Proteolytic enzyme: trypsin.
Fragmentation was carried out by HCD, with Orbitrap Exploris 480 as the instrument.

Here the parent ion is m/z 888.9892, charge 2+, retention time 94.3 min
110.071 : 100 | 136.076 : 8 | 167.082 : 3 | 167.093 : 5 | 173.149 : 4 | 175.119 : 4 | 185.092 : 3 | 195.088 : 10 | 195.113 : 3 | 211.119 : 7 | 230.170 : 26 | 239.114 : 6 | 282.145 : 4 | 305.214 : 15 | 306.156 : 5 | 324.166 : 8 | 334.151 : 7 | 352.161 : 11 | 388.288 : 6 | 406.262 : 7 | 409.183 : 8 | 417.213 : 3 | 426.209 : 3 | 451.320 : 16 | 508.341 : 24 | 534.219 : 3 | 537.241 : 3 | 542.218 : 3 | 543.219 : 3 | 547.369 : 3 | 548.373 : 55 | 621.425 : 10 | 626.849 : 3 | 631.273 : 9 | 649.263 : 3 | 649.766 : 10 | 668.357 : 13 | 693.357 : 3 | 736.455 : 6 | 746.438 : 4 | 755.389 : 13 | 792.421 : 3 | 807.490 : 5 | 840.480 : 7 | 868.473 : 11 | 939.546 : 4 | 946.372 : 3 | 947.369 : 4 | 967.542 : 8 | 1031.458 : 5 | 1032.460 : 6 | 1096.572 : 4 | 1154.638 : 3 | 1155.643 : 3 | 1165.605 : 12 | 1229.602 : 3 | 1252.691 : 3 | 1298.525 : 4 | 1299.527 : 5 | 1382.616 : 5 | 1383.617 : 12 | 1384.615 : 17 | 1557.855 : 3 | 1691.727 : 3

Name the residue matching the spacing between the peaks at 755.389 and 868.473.
The gap is 113.084, which matches leucine or isoleucine (L/I), residue mass 113.084.

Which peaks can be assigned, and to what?
y_1 +K[+304.2071] = 451.320 | y_2 +P = 548.373 | b_1 +[+304.2071]-T = 406.262 | b_3 +FD = 668.357 | b_4 +S = 755.389 | b_5 +I = 868.473 | b_6 +V = 967.542 | b_8 +M[+15.9949]D = 1229.602 | y_4-64 = 746.438 | y_4-18 = 792.421 | b_7-18 = 1096.572 | b_8-64 = 1165.605 | a_5 = 840.480 | a_6 = 939.546 | whole tag = 305.214

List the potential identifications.
* [+304.2071]-TFDSIVM[+15.9949]DPK[+304.2071] [99%]

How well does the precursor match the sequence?
m/z (calc) = 888.9885; error = +0.8 ppm.

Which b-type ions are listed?
b1, b3, b4, b5, b6 and b8.

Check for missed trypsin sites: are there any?
There are none.